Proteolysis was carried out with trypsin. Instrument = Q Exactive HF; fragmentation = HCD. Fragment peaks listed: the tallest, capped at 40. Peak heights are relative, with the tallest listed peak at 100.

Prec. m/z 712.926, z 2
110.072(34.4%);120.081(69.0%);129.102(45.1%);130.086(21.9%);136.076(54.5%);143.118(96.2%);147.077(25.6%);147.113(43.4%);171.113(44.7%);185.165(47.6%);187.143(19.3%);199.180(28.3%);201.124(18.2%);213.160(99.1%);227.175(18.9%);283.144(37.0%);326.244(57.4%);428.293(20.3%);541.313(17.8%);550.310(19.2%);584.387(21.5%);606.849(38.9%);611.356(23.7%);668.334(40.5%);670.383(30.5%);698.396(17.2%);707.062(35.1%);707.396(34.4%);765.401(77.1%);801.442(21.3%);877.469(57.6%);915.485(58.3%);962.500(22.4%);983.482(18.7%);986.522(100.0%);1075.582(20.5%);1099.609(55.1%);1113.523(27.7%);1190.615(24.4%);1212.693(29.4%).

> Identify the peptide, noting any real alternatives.
LVILANNCPALRK
Confidence: very strong

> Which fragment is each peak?
m/z 129.102: y1-H2O
m/z 130.086: y1-NH3
m/z 147.113: y1
m/z 185.165: a2
m/z 199.180: int. IL-CO
m/z 213.160: b2
m/z 227.175: int. IL
m/z 326.244: b3
m/z 550.310: y10²⁺
m/z 584.387: y5
m/z 606.849: y11²⁺
m/z 801.442: y7
m/z 915.485: y8
m/z 986.522: y9
m/z 1099.609: y10
m/z 1212.693: y11

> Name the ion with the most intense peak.
The peak at m/z 986.522 comes from y9, that is, the last 9 residues (ANNCPALRK), charge 1+.